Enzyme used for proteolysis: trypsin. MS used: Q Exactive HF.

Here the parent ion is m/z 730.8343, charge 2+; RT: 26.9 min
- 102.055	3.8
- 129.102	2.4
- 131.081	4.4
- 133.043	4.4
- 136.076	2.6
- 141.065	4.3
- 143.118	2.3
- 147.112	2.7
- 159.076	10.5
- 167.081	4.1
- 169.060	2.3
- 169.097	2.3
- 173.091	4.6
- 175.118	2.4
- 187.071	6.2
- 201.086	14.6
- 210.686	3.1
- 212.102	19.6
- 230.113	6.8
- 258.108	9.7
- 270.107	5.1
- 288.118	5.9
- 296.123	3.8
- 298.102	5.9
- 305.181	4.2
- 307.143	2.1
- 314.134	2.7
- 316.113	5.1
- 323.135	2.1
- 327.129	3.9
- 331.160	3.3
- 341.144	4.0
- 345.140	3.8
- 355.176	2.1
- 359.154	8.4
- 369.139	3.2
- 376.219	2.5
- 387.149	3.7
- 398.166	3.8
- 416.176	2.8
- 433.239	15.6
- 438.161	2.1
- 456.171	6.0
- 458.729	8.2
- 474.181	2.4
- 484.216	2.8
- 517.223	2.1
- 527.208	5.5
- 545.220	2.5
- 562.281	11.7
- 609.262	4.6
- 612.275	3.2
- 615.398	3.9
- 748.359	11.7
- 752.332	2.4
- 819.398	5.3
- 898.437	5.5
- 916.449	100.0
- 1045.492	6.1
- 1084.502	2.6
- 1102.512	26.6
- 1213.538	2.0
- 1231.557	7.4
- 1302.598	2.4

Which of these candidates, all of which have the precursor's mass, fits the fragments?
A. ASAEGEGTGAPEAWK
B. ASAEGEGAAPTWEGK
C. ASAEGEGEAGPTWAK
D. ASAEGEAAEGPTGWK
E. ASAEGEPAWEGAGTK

Answer: E

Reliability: secure
Peak annotations: 102.06 = E immonium, 129.10 = y1-18, 131.08 = a2, 141.07 = b2-18, 147.11 = y1, 159.08 = b2, 169.06 = EG-18 internal, 169.10 = PA internal, 173.09 = AE-28 internal, 187.07 = EG internal, 201.09 = AE internal, 212.10 = b3-18, 230.11 = b3, 258.11 = AEG internal, 270.11 = SAE-18 internal, 288.12 = SAE internal, 298.10 = EGE-18 internal, 305.18 = y3, 316.11 = EGE internal, 331.16 = a4, 341.14 = b4-18, 345.14 = SAEG internal, 355.18 = PAW internal, 359.15 = b4, 376.22 = y4, 387.15 = AEGE internal, 398.17 = b5-18, 416.18 = b5, 433.24 = y5, 458.73 = y9(2+), 484.22 = EPAW internal, 517.22 = a6, 527.21 = b6-18, 545.22 = b6, 562.28 = y6, 612.28 = PAWEGA internal, 748.36 = y7, 819.40 = y8, 898.44 = y9-18, 916.45 = y9, 1045.49 = y10, 1084.50 = y11-18, 1102.51 = y11, 1213.54 = y12-18, 1231.56 = y12, 1302.60 = y13